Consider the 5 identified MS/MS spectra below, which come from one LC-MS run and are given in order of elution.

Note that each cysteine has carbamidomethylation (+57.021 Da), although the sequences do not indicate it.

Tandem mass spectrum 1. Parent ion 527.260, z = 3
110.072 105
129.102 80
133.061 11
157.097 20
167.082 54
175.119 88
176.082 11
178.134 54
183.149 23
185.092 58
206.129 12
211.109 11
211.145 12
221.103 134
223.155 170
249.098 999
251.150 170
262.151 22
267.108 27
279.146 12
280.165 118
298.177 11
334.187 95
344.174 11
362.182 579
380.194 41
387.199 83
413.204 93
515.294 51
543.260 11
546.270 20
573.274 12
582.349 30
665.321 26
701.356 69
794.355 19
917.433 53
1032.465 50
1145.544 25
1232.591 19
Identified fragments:
175.119: y1+ +R
387.199: y3+ +PD
515.294: y4+ +K
701.356: y6+ +GE
917.433: y8+ +SE
1032.465: y9+ +D
1145.544: y10+ +I
573.274: y10++
665.321: y12++ +PS
251.150: b2+ +HL
223.155: a2+
280.165: int(LPS-H2O)
298.177: int(LPS)
413.204: int(PSID)
110.072: H immonium
Proposed sequence: HLPSIDSEGEKPDR (prob. 99%)

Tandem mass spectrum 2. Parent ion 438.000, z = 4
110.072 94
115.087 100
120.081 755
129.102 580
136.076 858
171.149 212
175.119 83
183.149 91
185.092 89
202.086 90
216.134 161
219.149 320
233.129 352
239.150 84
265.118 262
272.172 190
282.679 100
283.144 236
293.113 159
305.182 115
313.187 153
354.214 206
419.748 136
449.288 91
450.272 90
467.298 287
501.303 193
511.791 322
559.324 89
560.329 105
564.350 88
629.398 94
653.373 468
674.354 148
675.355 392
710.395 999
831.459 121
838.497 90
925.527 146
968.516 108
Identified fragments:
175.119: y1+ +R
272.172: y2+ +P
653.373: y6+
710.395: y7+ +G
838.497: y8+ +K
419.748: y8++
925.527: y9+ +S
511.791: y10++ +P
354.214: b4+
467.298: b5+ +L
564.350: b6+ +P
282.679: b6++
239.150: b3-H2O+
120.081: b3-H2O++
449.288: b5-H2O+
450.272: b5-NH3+
674.354: b14-NH3++
185.092: int(PS)
216.134: int(SK)
313.187: int(PSK)
136.076: Y immonium
Proposed sequence: GKAPLPYPSKGPGNIPR (prob. 99%)

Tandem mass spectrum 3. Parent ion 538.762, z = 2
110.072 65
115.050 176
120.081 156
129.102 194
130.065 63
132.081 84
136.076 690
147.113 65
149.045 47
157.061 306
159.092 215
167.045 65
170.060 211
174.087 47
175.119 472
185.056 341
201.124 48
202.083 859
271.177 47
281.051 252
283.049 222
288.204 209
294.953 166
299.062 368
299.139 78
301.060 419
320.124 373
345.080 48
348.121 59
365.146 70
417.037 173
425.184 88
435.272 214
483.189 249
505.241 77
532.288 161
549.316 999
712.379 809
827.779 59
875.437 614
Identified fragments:
175.119: y1+ +R
288.204: y2+ +L
435.272: y3+ +F
549.316: y4+ +N
712.379: y5+ +Y
875.437: y6+ +Y
202.083: b2+ +SN
365.146: b3+ +Y
271.177: y2-NH3+
532.288: y4-NH3+
185.056: b2-NH3+
348.121: b3-NH3+
174.087: a2+
425.184: int(YNF)
120.081: F immonium
136.076: Y immonium
Proposed sequence: SNYYNFLR (prob. 99%)

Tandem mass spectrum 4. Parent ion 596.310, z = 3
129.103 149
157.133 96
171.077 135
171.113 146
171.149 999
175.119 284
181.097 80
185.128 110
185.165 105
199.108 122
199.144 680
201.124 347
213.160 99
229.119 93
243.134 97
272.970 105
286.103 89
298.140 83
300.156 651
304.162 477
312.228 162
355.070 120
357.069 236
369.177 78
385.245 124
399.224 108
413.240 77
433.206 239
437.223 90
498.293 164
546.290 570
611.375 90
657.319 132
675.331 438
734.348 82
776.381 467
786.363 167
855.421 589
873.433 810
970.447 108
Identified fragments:
175.119: y1+ +R
304.162: y2+ +E
433.206: y3+ +E
546.290: y4+ +L
675.331: y5+ +E
776.381: y6+ +T
873.433: y7+ +P
437.223: y7++
199.144: b2+ +VV
312.228: b3+ +I
498.293: b5+ +AD
611.375: b6+ +L
657.319: y5-H2O+
855.421: y7-H2O+
970.447: y8-H2O+
171.149: a2+
157.133: int(IA-CO)
171.113: int(PT-CO)
181.097: int(PT-H2O)
185.128: int(IA)
185.165: int(VI-CO)
199.108: int(PT)
201.124: int(LS)
213.160: int(VI)
229.119: int(DL)
243.134: int(EL)
300.156: int(IAD)
399.224: int(VIAD)
413.240: int(IADL)
Proposed sequence: VVIADLSTDPTELEER (prob. 90%)

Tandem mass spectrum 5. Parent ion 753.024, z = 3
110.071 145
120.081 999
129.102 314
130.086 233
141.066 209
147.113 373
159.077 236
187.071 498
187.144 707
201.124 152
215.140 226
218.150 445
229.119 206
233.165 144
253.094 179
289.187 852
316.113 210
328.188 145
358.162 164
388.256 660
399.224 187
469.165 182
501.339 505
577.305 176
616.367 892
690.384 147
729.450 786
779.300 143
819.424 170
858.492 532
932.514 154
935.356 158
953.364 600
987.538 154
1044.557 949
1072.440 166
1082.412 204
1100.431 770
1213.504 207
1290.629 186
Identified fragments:
147.113: y1+ +K
218.150: y2+ +A
289.187: y3+ +A
388.256: y4+ +V
501.339: y5+ +I
616.367: y6+ +D
729.450: y7+ +L
858.492: y8+ +E
987.538: y9+ +E
1044.557: y10+ +G
953.364: b8+
1100.431: b9+ +F
129.102: y1-H2O+
130.086: y1-NH3+
201.124: y2-NH3+
935.356: b8-H2O+
1082.412: b9-H2O+
1072.440: a9+
159.077: int(GE-CO)
187.071: int(GE)
229.119: int(LD)
253.094: int(HD)
316.113: int(GEE)
328.188: int(DIV)
358.162: int(ELD)
399.224: int(DIVA)
469.165: int(HDTD)
110.071: H immonium
120.081: F immonium
Proposed sequence: SSFYHDTDFLGEELDIVAAK (prob. 99%)

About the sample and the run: The sample was taken from Homo sapiens. The spectra were recorded with HCD fragmentation.